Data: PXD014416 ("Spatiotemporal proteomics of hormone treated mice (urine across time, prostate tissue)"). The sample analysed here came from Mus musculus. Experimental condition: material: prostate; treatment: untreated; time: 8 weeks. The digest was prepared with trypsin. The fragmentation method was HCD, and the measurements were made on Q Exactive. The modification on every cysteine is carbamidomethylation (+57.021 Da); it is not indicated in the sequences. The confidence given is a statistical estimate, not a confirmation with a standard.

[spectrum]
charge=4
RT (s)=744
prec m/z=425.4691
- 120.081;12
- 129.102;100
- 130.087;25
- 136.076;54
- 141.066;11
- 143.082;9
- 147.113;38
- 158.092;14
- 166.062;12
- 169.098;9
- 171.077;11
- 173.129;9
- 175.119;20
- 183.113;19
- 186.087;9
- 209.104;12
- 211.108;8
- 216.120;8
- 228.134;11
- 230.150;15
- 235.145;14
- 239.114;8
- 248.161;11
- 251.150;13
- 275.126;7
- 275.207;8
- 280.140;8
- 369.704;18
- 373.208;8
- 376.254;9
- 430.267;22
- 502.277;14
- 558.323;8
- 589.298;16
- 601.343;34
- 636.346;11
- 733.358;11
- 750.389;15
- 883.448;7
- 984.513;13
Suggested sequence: LNAAAHHTSEYQTKK
Probability: 90%
Modifications: none
Calculated monoisotopic mass: 1697.8485 Da
Intensity explained: 40%
Source protein: Protein-glutamine gamma-glutamyltransferase 4 (Tgm4, Q8BZH1)
Precursor neutral mass: 1697.847 Da
Identified fragments:
129.10,y1-H2O
130.09,y1-NH3
136.08,immonium Y
147.11,y1
211.11,b2-NH3
228.13,b2
275.21,y2
280.14,internal AAH
376.25,y3
883.45,y7